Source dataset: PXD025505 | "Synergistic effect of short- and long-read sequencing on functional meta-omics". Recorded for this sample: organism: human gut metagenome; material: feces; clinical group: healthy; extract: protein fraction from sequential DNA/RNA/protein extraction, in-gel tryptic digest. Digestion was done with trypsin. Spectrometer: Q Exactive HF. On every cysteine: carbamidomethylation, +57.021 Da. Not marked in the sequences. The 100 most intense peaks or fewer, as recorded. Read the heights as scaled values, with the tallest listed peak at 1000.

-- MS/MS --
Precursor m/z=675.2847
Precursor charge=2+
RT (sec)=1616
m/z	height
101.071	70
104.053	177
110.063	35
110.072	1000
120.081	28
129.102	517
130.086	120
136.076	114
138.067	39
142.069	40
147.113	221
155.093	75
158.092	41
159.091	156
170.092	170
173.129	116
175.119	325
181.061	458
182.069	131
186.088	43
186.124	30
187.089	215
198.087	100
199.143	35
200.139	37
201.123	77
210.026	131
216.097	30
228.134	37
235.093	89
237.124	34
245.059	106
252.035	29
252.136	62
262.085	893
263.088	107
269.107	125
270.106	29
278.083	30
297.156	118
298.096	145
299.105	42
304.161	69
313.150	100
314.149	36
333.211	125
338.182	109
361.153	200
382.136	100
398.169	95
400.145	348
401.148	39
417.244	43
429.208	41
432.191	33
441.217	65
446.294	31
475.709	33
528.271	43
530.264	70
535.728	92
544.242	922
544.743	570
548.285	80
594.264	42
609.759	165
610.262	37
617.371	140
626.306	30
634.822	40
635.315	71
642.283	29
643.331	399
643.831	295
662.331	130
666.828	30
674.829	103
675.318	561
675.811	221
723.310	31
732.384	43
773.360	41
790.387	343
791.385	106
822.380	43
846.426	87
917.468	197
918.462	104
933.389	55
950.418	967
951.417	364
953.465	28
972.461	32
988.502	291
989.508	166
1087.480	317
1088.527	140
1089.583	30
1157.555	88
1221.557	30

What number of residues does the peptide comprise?
Residue count: 10.

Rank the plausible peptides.
MMHCQNMLER, 99%

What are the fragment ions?
175.119: y1+, 304.161: y2+, 417.244: y3+, 548.285: y4+, 662.331: y5+, 790.387: y6+, 950.418: y7+, 475.709: y7++, 1087.480: y8+, 544.242: y8++, 609.759: y9++, 400.145: b3+, 158.092: y1-NH3+, 773.360: y6-NH3+, 933.389: y7-NH3+, 535.728: y8-NH3++, 382.136: b3-H2O+, 235.093: a2+, 269.107: int. MH, 298.096: int. HC, 101.071: Imm-Q, 104.053: Imm-M, 110.072: Imm-H, 401.148: b3+ 13C, 544.743: y8++ 13C, 610.262: y9++ 13C, 791.385: y6+ 13C, 951.417: y7+ 13C
Further peaks fit a co-eluting peptide: NM(+15.99)VAANDGNISVK [z=2] - 147.113: y1+, 262.085: b2+, 333.211: y3+, 361.153: b3+, 432.191: b4+, 446.294: y4+, 732.384: y7+, 846.426: y8+, 917.468: y9+, 988.502: y10+